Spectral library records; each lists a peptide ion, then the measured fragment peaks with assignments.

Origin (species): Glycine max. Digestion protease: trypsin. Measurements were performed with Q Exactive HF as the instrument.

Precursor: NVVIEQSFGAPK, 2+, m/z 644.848
    101.071 | 4.0 [Imm-Q]
    102.055 | 6.9 [Imm-E]
    116.071 | 2.6
    120.081 | 7.2 [Imm-F]
    127.087 | 8.4
    129.066 | 3.7 [GA internal]
    129.102 | 11.4 [y1-H2O]
    130.086 | 4.5 [y1-NH3]
    133.043 | 4.0
    136.076 | 16.1
    141.102 | 14.7 [AP-CO internal]
    143.118 | 3.5
    147.113 | 10.2 [y1]
    165.054 | 4.1
    169.097 | 17.7 [AP internal]
    171.113 | 2.5
    173.092 | 2.5
    173.128 | 12.0
    175.119 | 4.4
    182.081 | 7.5
    185.092 | 2.8
    185.165 | 13.0 [VI-CO internal]
    186.124 | 100.0 [a2]
    187.107 | 2.1
    191.118 | 4.4
    201.086 | 4.2
    201.123 | 4.8
    213.160 | 5.8 [VI internal]
    214.118 | 62.7 [b2]
    226.155 | 6.1 [y2-H2O]
    230.114 | 2.6 [EQ-CO internal]
    240.097 | 4.7 [EQ-H2O internal]
    240.135 | 3.2
    243.132 | 3.7 [IE internal]
    244.165 | 24.4 [y2]
    254.148 | 3.7
    258.109 | 4.0 [EQ internal]
    265.118 | 2.3
    284.124 | 4.0
    292.130 | 2.3 [SFG internal]
    296.106 | 2.8
    307.142 | 3.1
    313.186 | 25.1 [b3]
    315.203 | 5.1 [y3]
    363.165 | 2.2 [QSF internal]
    372.224 | 9.2 [y4]
    373.210 | 3.1
    474.197 | 3.1
    519.294 | 6.1 [y5]
    531.220 | 2.4
    564.331 | 2.6
    602.255 | 2.2
    606.324 | 6.1 [y6]
    620.261 | 3.5
    690.335 | 2.4
    717.350 | 2.9 [y7-NH3]
    734.381 | 7.3 [y7]
    845.405 | 3.0
    863.426 | 16.7 [y8]
    897.414 | 2.8
    959.501 | 3.8
    976.510 | 16.0 [y9]
    978.502 | 2.2
    1075.574 | 14.0 [y10]
Confidence: confident

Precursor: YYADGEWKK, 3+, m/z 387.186
    84.045 | 2.4 [Imm-E-H2O]
    84.081 | 8.5 [Imm-K-NH3]
    86.097 | 17.3
    88.040 | 1.1 [Imm-D]
    91.055 | 5.1
    102.055 | 3.2 [Imm-E]
    107.050 | 2.2
    119.049 | 7.0
    129.102 | 11.6 [y1-H2O]
    130.086 | 4.3 [y1-NH3]
    136.076 | 100.0 [Imm-Y]
    141.066 | 4.2
    147.044 | 3.5
    147.113 | 6.2 [y1]
    157.133 | 15.6
    159.076 | 4.0 [AD-CO internal]
    159.092 | 8.8 [Imm-W]
    170.060 | 1.2
    173.129 | 1.6
    175.118 | 2.3
    185.128 | 3.5
    187.071 | 3.9 [AD internal]
    187.144 | 1.3
    201.087 | 2.0
    207.113 | 9.7 [YA-CO internal]
    235.107 | 2.1 [YA internal]
    244.093 | 1.2 [ADG internal]
    257.196 | 1.1 [y2-H2O]
    258.108 | 1.3
    260.197 | 3.2
    275.207 | 4.0 [y2]
    298.155 | 4.2
    299.138 | 7.3 [a2]
    302.098 | 2.4 [DGE internal]
    303.177 | 1.7
    315.181 | 3.9 [WK internal]
    324.179 | 2.1 [y5(2+)]
    327.133 | 1.2 [b2]
    329.145 | 1.1
    330.128 | 3.3
    373.140 | 1.2
    381.692 | 1.4 [y6(2+)]
    416.263 | 2.1
    461.286 | 3.7 [y3]
    518.281 | 1.0
    588.336 | 2.8
    589.320 | 5.8
    647.350 | 4.6 [y5]
    762.376 | 4.9 [y6]
    833.413 | 3.0 [y7]
Confidence: confident

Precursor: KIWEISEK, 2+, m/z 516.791
    72.082 | 16.1
    74.061 | 5.5
    84.045 | 5.3 [Imm-E-H2O]
    84.081 | 99.6 [Imm-K-NH3]
    86.097 | 40.5 [Imm-L/I]
    87.056 | 1.2
    101.072 | 2.8
    101.108 | 7.2 [a1]
    102.055 | 7.4 [Imm-E]
    110.072 | 8.5
    115.087 | 1.4
    120.081 | 8.5
    127.086 | 1.4
    129.102 | 100.0 [y1-H2O]
    130.065 | 2.3
    130.086 | 12.8 [y1-NH3]
    136.076 | 16.1
    141.102 | 1.3
    143.118 | 4.6
    147.113 | 22.2 [y1]
    157.134 | 3.5
    159.077 | 2.5
    159.092 | 5.8 [Imm-W]
    170.060 | 1.2
    171.113 | 2.4
    173.092 | 1.3
    173.128 | 5.1
    175.119 | 4.9
    185.165 | 2.8
    186.124 | 1.3
    197.129 | 2.6
    197.165 | 16.2
    200.140 | 1.5
    201.124 | 4.8
    204.134 | 2.1
    207.113 | 4.2
    213.160 | 1.2
    214.192 | 2.5 [a2]
    215.140 | 2.8
    216.098 | 4.8
    219.113 | 3.5
    224.176 | 4.0 [b2-H2O]
    225.161 | 1.3 [b2-NH3]
    242.186 | 5.2 [b2]
    244.165 | 1.2
    258.144 | 4.7 [y2-H2O]
    276.156 | 3.3 [y2]
    300.171 | 3.0
    312.157 | 3.0
    316.129 | 9.2
    345.177 | 1.3 [y3-H2O]
    363.188 | 17.4 [y3]
    429.213 | 7.5 [IWE internal]
    430.222 | 1.3
    472.288 | 1.4
    473.352 | 2.4
    476.274 | 10.2 [y4]
    587.304 | 2.3 [y5-H2O]
    605.314 | 6.4 [y5]
    703.388 | 1.2
    773.375 | 1.2
    791.394 | 22.1 [y6]
    904.481 | 6.0 [y7]
    905.471 | 2.5
Confidence: confident

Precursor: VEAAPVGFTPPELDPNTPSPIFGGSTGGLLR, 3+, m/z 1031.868
    212.102 | 20.0 [PN internal]
    227.102 | 4.1 [PE internal]
    229.117 | 22.1 [b2]
    254.149 | 9.4 [PVG internal]
    261.125 | 3.6
    264.134 | 4.5
    268.164 | 3.3 [APV internal]
    285.156 | 3.8
    300.154 | 35.4 [b3]
    313.149 | 20.8 [PNT internal]
    324.155 | 11.1 [PPE internal]
    343.197 | 4.0 [y7-H2O(2+)]
    367.235 | 3.3
    371.191 | 14.4 [b4]
    373.222 | 14.8
    385.255 | 13.7
    401.219 | 11.4 [PVGF internal]
    437.239 | 11.3 [PPEL internal]
    455.212 | 17.2 [PELD internal]
    458.308 | 3.4 [y4]
    468.243 | 3.0 [b5]
    484.254 | 10.8
    496.275 | 3.1
    500.284 | 3.6
    502.268 | 12.3
    515.327 | 5.5 [y5]
    552.265 | 98.3 [PPELD internal]
    552.348 | 4.2
    587.830 | 17.6 [y12(2+)]
    616.378 | 4.3 [y6]
    653.312 | 13.5
    679.874 | 4.3 [y14(2+)]
    709.333 | 4.5
    730.379 | 5.2
    743.402 | 4.6 [y8-NH3]
    760.430 | 10.8 [y8]
    763.364 | 10.6
    771.400 | 8.4 [b8]
    801.405 | 5.2
    817.448 | 53.3 [y9]
    820.410 | 12.4
    835.949 | 4.1 [y17(2+)]
    836.421 | 15.9
    854.435 | 12.1 [b9-H2O]
    864.402 | 15.9
    872.444 | 17.2 [b9]
    964.518 | 60.6 [y10]
    1035.506 | 3.8
    1053.516 | 13.3
    1054.548 | 4.4
    1077.606 | 10.6 [y11]
    1102.569 | 10.9 [y22-H2O(2+)]
    1111.568 | 18.9 [y22(2+)]
    1112.084 | 22.8
    1121.542 | 3.8
    1174.653 | 50.7 [y12]
    1229.605 | 8.6
    1261.687 | 14.0 [y13]
    1358.739 | 100.0 [y14]
    1459.783 | 9.4 [y15]
    1652.880 | 4.3 [y17-H2O]
    1653.861 | 12.0 [y17-NH3]
    1654.891 | 4.6
    1670.873 | 40.5 [y17]
Confidence: confident

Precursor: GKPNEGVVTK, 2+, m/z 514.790
    72.082 | 3.8 [Imm-V]
    74.061 | 3.1 [Imm-T]
    84.045 | 4.2 [Imm-E-H2O]
    84.081 | 14.1 [Imm-K-NH3]
    86.097 | 60.6
    102.056 | 1.2 [Imm-E]
    115.087 | 1.8
    129.102 | 100.0 [y1-H2O]
    130.086 | 5.4 [y1-NH3]
    131.118 | 24.2
    131.127 | 1.1
    139.087 | 1.5
    141.102 | 3.8
    147.113 | 10.1 [y1]
    158.093 | 1.0
    169.097 | 6.5 [b2-NH3]
    175.119 | 6.9
    184.108 | 1.3
    186.123 | 20.2 [b2]
    199.107 | 1.0
    208.098 | 3.3
    212.102 | 7.6
    214.155 | 1.1
    216.098 | 1.2
    225.102 | 1.5
    225.122 | 7.2
    226.083 | 3.0
    230.151 | 1.5 [y2-H2O]
    242.150 | 16.3
    244.094 | 2.9
    248.160 | 8.9 [y2]
    255.146 | 5.3
    257.162 | 1.3
    272.171 | 7.2
    312.195 | 1.3
    341.147 | 5.0 [PNE internal]
    347.231 | 5.1 [y3]
    356.192 | 1.6
    373.219 | 1.4
    398.166 | 2.6 [PNEG internal]
    400.189 | 1.1
    422.231 | 9.2 [y8(2+)]
    449.212 | 1.7
    469.242 | 5.5 [KPNE internal]
    470.238 | 1.2
    480.204 | 1.3
    487.265 | 1.2
    497.233 | 8.3 [PNEGV internal]
    498.303 | 1.2
    503.321 | 4.6 [y5]
    544.282 | 13.6
    579.280 | 1.4
    596.304 | 5.1 [PNEGVV internal]
    614.338 | 1.7
    632.362 | 4.6 [y6]
    673.321 | 5.7
    674.336 | 1.2
    743.343 | 1.2
    746.402 | 5.6 [y7]
    770.346 | 3.0
    787.366 | 29.2
    843.456 | 22.0 [y8]
    898.398 | 5.4
Confidence: confident

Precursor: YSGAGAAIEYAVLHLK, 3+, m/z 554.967
    119.049 | 7.5
    120.081 | 27.0
    129.066 | 2.7 [GA internal]
    129.102 | 7.7 [y1-H2O]
    130.065 | 9.1
    130.086 | 3.2 [y1-NH3]
    136.076 | 100.0 [Imm-Y]
    147.113 | 6.5 [y1]
    155.082 | 2.5
    157.134 | 27.5 [AI-CO internal]
    159.092 | 7.1
    170.060 | 2.7
    173.128 | 8.9
    175.119 | 9.8
    178.086 | 10.4
    185.128 | 9.8 [AI internal]
    186.088 | 5.9 [GAG internal]
    200.103 | 8.5 [AGA internal]
    201.123 | 5.5
    207.114 | 8.3 [YA-CO internal]
    223.108 | 20.0 [a2]
    223.156 | 5.4 [LH-CO internal]
    226.120 | 2.6
    233.165 | 2.4
    235.108 | 5.4 [YA internal]
    242.113 | 2.1
    249.124 | 6.5
    251.103 | 3.2 [b2]
    251.151 | 18.7 [LH internal]
    255.110 | 2.6
    257.125 | 3.1 [GAGA internal]
    260.198 | 6.0 [y2]
    277.119 | 5.8
    283.141 | 2.0
    300.168 | 2.5
    326.146 | 3.1
    328.162 | 6.1
    344.159 | 5.1
    350.220 | 5.2 [VLH internal]
    364.235 | 5.2 [LHL internal]
    397.257 | 14.1 [y3]
    415.194 | 5.4
    417.213 | 5.6
    463.223 | 2.1 [EYAV internal]
    507.224 | 2.2 [b6]
    510.342 | 11.2 [y4]
    550.266 | 5.2 [a7]
    560.251 | 2.5 [b7-H2O]
    578.263 | 2.1 [b7]
    584.322 | 3.1
    609.410 | 9.1 [y5]
    680.444 | 10.4 [y6]
    681.457 | 4.6
    815.423 | 2.6
    826.457 | 4.8
    843.511 | 13.2 [y7]
    902.456 | 5.1
    903.452 | 11.0
    904.470 | 3.2
    954.536 | 2.1 [y8-H2O]
    972.550 | 12.8 [y8]
    1085.642 | 5.8 [y9]
    1087.594 | 2.7
    1156.671 | 2.6 [y10]
Confidence: confident